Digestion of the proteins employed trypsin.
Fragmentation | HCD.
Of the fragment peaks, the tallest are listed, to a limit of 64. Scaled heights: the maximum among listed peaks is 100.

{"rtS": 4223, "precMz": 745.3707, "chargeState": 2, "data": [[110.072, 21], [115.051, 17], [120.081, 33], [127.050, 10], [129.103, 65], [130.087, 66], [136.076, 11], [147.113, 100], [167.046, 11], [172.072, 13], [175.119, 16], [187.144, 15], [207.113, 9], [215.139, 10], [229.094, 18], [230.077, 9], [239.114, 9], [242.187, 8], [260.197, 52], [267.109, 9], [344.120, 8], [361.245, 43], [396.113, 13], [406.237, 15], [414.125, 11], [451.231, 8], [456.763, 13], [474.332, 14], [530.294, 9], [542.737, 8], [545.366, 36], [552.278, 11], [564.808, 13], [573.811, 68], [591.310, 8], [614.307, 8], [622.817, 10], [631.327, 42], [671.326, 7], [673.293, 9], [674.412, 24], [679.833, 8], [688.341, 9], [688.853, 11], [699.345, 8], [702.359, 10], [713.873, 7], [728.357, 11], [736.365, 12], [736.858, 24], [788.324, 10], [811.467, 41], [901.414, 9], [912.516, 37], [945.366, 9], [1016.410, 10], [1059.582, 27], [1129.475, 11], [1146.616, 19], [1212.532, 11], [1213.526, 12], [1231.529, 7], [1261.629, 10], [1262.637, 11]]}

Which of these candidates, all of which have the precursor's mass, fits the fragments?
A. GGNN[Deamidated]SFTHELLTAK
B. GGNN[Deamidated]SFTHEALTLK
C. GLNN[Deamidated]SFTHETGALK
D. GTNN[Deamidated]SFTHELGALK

Option B: GGNN[Deamidated]SFTHEALTLK. A count of matched b and y ions gives 18 for A, 22 for B, 2 for C and 2 for D.

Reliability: very strong
Assignments: y1+ 147.113, y2+ 260.197, y3+ 361.245, y4+ 474.332, y5+ 545.366, y6+ 674.412, y7+ 811.467, y7++ 406.237, y8+ 912.516, y8++ 456.763, y9+ 1059.582, y9++ 530.294, y10+ 1146.616, y10++ 573.811, y11+ 1261.629, y11++ 631.327, y12++ 688.341, b2+ 115.051, b3+ 229.094, b4+ 344.120, b9+ 945.366, b10+ 1016.410, y1-H2O+ 129.103, y1-NH3+ 130.087, y2-H2O+ 242.187, y10-H2O++ 564.808, y11-NH3++ 622.817, y12-NH3++ 679.833, b5-NH3+ 414.125, b12-H2O+ 1212.532, b12-NH3+ 1213.526, parent-H2O++ 736.365, parent-NH3++ 736.858, GN internal 172.072, LT-CO internal 187.144, LT internal 215.139, NN[Deamidated] internal 230.077, TH internal 239.114, HE internal 267.109, HEAL internal 451.231, imm. H 110.072, imm. F 120.081, y11+ isotope 1262.637